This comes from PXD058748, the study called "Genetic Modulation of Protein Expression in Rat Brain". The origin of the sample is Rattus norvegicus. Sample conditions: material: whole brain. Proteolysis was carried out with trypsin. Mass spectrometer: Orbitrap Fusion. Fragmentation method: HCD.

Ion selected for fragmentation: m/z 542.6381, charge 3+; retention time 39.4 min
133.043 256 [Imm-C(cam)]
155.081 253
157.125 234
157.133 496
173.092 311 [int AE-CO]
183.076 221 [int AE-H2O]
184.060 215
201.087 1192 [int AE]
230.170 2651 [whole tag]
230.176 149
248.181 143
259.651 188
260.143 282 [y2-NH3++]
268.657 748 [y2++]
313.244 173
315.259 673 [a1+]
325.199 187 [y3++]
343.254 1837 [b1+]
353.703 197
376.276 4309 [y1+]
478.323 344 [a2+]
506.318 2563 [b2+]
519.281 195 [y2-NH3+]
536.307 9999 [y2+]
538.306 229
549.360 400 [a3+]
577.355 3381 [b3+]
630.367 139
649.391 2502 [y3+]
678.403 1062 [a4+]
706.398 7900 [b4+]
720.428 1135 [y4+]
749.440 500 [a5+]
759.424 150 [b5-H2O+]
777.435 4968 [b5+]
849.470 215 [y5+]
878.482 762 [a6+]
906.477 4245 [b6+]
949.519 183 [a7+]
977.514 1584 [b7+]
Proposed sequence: [TMT6plex]-LYAEAEALC[Carbamidomethyl]K[TMT6plex]
Probability correct: 99%
Other candidates: n/a
Mods: a TMT 6/10/11-plex tag on the N-terminus, carbamidomethylation on C9 and a TMT 6/10/11-plex tag on K10 | Molecular formula: C67[13C]8H122N14[15N]2O21S | Calculated monoisotopic mass: 1624.8900 Da | Precursor mass error: +1.5 ppm | Bond coverage: 9 of 9 | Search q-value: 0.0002 | Taxon: Rattus norvegicus